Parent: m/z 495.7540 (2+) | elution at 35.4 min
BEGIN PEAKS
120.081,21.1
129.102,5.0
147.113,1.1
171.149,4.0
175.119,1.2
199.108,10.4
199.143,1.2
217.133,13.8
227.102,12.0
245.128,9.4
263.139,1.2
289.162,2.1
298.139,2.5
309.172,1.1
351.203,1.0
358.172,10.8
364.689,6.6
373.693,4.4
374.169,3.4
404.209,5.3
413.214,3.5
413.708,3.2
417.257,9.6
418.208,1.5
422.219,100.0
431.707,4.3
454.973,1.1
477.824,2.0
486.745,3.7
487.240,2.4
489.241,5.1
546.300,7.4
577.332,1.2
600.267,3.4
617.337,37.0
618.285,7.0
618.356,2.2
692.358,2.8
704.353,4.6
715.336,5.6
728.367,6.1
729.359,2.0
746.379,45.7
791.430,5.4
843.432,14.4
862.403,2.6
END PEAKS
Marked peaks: 147.113 = y1 +K, 417.257 = y3 +NR, 546.300 = y4 +E, 617.337 = y5 +A, 309.172 = y5^2+, 746.379 = y6 +E, 373.693 = y6^2+, 843.432 = y7 +P, 422.219 = y7^2+, 245.128 = b2 +FP, 374.169 = b3 +E, 129.102 = y1-18, 728.367 = y6-18, 729.359 = y6-17, 364.689 = y6-18^2+, 413.214 = y7-18^2+, 413.708 = y7-17^2+, 217.133 = a2, 486.745 = precursor-18^2+, 487.240 = precursor-17^2+, 199.108 = PE-28 internal, 227.102 = PE internal, 298.139 = PEA internal, 120.081 = Imm-F
Peptide call: FPEAENRK 0.99
Modifications: none
Formula: C43H67N13O14
Calculated monoisotopic mass: 989.4930 Da
Precursor mass error: +0.4 ppm
Share of listed intensity explained: 81%
Cleavages seen: 6 of 7
Protein's organism: Homo sapiens
Measured neutral mass: 989.493 Da
Residues the ladder does not order: N6-R7

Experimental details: The sample analysed here came from Homo sapiens. Precursors were fragmented using HCD.